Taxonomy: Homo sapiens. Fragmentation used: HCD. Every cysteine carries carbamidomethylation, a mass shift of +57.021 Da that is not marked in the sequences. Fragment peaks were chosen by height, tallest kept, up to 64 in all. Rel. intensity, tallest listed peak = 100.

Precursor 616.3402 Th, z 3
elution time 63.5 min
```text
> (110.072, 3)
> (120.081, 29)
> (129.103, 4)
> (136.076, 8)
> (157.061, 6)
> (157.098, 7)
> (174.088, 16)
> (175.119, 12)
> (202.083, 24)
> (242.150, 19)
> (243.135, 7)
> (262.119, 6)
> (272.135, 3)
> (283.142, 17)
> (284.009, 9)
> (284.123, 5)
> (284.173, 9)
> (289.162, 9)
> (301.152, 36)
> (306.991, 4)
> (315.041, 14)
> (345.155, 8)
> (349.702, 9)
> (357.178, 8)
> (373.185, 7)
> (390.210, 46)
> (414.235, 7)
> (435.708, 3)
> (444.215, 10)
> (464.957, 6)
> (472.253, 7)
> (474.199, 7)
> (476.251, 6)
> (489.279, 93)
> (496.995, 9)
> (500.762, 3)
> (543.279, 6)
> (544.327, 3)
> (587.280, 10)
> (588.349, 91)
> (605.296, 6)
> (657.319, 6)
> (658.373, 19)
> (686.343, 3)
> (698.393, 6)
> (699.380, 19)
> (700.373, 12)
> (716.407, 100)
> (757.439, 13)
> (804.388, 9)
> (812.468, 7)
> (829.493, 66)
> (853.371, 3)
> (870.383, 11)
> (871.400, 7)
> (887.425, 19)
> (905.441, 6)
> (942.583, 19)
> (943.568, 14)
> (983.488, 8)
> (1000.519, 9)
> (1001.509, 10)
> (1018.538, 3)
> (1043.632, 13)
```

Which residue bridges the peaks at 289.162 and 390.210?
Between the peaks lies a gap of 101.048, matching threonine (T), for which the residue mass is 101.048.

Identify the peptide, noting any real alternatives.
* NSVLENFTILQVVTNR, probability 99%

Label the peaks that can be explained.
175.119 y1; 289.162 y2; 390.210 y3; 489.279 y4; 588.349 y5; 716.407 y6; 829.493 y7; 942.583 y8; 1043.632 y9; 202.083 b2; 301.152 b3; 414.235 b4; 543.279 b5; 657.319 b6; 804.388 b7; 905.441 b8; 272.135 y2-17; 373.185 y3-17; 472.253 y4-17; 698.393 y6-18; 699.380 y6-17; 349.702 y6-18(2+); 812.468 y7-17; 283.142 b3-18; 284.123 b3-17; 887.425 b8-18; 1000.519 b9-18; 174.088 a2; 242.150 int LQ; 243.135 int LE; 262.119 int NF; 357.178 int LEN; 476.251 int NFTI; 120.081 immonium F

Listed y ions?
y1, y2, y3, y4, y5, y6, y7, y8 and y9.

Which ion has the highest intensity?
m/z 716.407, ion y6, the last 6 residues (QVVTNR), charge 1+.

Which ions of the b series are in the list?
b2, b3, b4, b5, b6, b7 and b8.

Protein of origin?
Transcriptional enhancer factor TEF-3 (TEAD4, Q15561), residues 387 to 402; it is shared, with other genes numbering 1.